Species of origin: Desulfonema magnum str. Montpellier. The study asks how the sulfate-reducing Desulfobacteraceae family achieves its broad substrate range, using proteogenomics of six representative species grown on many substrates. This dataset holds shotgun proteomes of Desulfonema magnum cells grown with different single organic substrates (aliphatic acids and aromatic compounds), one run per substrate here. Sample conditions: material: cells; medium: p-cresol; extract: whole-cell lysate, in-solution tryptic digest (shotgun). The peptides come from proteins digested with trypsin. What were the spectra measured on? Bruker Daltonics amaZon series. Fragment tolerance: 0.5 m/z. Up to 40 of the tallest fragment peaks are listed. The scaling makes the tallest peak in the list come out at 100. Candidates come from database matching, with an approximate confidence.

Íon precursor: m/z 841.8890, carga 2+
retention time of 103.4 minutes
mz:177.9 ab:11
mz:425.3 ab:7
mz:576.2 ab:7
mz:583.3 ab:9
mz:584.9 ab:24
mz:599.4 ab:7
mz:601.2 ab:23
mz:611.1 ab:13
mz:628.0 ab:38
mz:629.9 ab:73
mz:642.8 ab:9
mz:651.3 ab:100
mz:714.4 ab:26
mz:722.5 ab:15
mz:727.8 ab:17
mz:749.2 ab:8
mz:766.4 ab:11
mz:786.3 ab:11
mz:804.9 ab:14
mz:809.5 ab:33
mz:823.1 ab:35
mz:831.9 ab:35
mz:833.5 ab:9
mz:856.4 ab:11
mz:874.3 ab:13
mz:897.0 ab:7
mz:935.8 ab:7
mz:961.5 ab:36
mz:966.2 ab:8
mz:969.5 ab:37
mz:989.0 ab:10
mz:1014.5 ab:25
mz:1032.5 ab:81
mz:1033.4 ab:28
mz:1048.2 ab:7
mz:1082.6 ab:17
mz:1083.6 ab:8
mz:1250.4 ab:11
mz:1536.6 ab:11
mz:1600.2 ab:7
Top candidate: DIDASVIC[+57.0215]SAPEYDK
Assignment confidence: near certain, 99%
Intensity explained: 58%
Protein match: propanoyl-CoA C-acyltransferase (dnm_055560, A0A975BR19)
Position in protein: 43-57
Precursor neutral mass: 1681.763 Da
Stretches of unproven order: D1-I2, D3-V6, P11-E12, Y13-D14
Marked peaks: y3 at 425.3, y5 at 651.3, y6 at 722.5, y7 at 809.5, y8 at 969.5, y9 at 1082.6, y13^2 at 727.8, b6 at 601.2, b7 at 714.4, b8 at 874.3, b9 at 961.5, b10 at 1032.5, b14 at 1536.6, b6-18 at 583.3, b8-18 at 856.4, b10-18 at 1014.5, b10 13C at 1033.4, y9 13C at 1083.6